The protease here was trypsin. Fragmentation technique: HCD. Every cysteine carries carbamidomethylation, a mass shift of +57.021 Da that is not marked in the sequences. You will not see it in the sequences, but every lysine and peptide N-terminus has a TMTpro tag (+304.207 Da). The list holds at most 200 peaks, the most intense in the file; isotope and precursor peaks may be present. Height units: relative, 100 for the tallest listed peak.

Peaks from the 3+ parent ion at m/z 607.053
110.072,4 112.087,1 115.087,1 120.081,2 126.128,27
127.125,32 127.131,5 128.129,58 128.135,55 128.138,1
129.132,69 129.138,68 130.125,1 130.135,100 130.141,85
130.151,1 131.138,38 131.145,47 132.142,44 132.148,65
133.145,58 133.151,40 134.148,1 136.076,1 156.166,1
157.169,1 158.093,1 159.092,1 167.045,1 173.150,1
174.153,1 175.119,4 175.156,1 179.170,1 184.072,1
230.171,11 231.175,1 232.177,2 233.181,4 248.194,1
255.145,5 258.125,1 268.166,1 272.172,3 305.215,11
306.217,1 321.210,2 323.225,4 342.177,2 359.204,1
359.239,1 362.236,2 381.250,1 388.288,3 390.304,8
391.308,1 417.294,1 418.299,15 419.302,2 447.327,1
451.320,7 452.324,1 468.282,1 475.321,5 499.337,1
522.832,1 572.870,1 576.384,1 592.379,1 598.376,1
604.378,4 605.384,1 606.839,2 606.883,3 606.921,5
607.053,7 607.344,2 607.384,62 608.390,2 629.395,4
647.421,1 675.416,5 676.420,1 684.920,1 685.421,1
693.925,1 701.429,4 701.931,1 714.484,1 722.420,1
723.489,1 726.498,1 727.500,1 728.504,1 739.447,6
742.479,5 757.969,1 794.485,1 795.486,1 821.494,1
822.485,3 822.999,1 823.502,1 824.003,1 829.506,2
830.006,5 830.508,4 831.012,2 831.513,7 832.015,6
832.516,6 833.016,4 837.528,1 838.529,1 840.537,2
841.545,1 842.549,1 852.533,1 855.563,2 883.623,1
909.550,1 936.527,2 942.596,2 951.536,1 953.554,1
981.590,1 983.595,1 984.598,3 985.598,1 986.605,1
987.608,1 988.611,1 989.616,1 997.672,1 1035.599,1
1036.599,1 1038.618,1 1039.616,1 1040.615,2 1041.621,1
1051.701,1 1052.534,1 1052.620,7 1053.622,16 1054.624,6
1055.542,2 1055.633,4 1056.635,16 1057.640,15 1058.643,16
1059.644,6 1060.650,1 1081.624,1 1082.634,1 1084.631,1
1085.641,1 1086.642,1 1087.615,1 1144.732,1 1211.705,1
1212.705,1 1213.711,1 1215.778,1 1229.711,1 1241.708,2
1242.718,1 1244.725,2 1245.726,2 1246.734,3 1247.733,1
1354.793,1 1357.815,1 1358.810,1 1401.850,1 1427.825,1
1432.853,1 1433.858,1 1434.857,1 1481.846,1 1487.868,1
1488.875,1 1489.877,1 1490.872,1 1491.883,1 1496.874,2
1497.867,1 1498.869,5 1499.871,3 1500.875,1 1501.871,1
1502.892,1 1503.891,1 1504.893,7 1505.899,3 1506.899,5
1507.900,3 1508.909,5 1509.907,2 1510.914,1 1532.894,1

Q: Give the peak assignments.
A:
- 451.32: y1 +K
- 883.62: y2 +K
- 997.67: y3 +N
- 499.34: y3²⁺
- 1144.73: y4 +F
- 572.87: y4²⁺
- 1215.78: y5 +A
- 1401.85: y6 +W
- 701.43: y6²⁺
- 418.30: b1 +I
- 604.38: b2 +W
- 675.42: b3 +A
- 822.49: b4 +F
- 936.53: b5 +N
- 684.92: b6²⁺ +K
- 390.30: a1
- 576.38: a2
- 647.42: a3
- 794.49: a4
- 607.05: parent³⁺
- 120.08: imm(F)
- 159.09: imm(W)
- 305.22: whole tag
- 126.13: tag reporter
- 127.13: tag reporter
- 127.13: tag reporter
- 128.13: tag reporter
- 128.14: tag reporter
- 128.14: tag reporter
- 129.13: tag reporter
- 129.14: tag reporter
- 130.14: tag reporter
- 130.14: tag reporter
- 131.14: tag reporter
- 131.15: tag reporter
- 132.14: tag reporter
- 132.15: tag reporter
- 133.15: tag reporter
- 133.15: tag reporter
- 134.15: tag reporter
- 306.22: whole tag isotope
- 391.31: a1 isotope
- 419.30: b1 isotope
- 452.32: y1 isotope
- 605.38: b2 isotope
- 676.42: b3 isotope
- 685.42: b6²⁺ isotope
- 701.93: y6²⁺ isotope
- 795.49: a4 isotope

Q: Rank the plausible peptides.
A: IWAFNKK (prob. 0.99)
Likely interfering peptide: GLPGLLSPR/2 at m/z 607.39, with y1 175.12, y2 272.17, y3 359.20, b2 475.32, b4 629.40, y7 739.45, b5 742.48, y8 852.53, b6 855.56, b7 942.60